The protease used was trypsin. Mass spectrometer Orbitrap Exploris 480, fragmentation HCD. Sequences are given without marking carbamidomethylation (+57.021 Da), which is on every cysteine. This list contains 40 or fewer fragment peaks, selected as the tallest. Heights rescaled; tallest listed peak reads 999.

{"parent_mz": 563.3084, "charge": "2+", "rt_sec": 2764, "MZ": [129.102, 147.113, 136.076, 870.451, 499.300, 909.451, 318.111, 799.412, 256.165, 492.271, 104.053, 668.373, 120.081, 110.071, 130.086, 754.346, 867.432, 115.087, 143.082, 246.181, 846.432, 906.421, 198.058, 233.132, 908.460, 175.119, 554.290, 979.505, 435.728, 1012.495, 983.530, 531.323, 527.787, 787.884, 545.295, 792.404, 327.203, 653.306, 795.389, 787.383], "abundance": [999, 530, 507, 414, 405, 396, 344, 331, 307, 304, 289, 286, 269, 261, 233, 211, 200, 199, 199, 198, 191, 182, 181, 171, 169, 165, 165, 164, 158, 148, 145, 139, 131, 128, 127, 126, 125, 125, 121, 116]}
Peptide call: AALAMHAELAK
P(correct): 0.99
Calculated monoisotopic mass: 1124.6012 Da
Error: +0.9 ppm
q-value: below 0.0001
Observed mass: 1124.602 Da
Peak labels:
y(1)-H2O	129.10
y(1)	147.11
y(8)	870.45
y(7)	799.41
b(3)	256.17
y(9) 2+	492.27
imm M	104.05
y(6)	668.37
imm H	110.07
y(1)-NH3	130.09
a(2)	115.09
b(2)	143.08
b(9)	908.46
b(10)	979.51
y(8) 2+	435.73
y(9)	983.53
y(10) 2+	527.79
b(4)	327.20
b(8)	795.39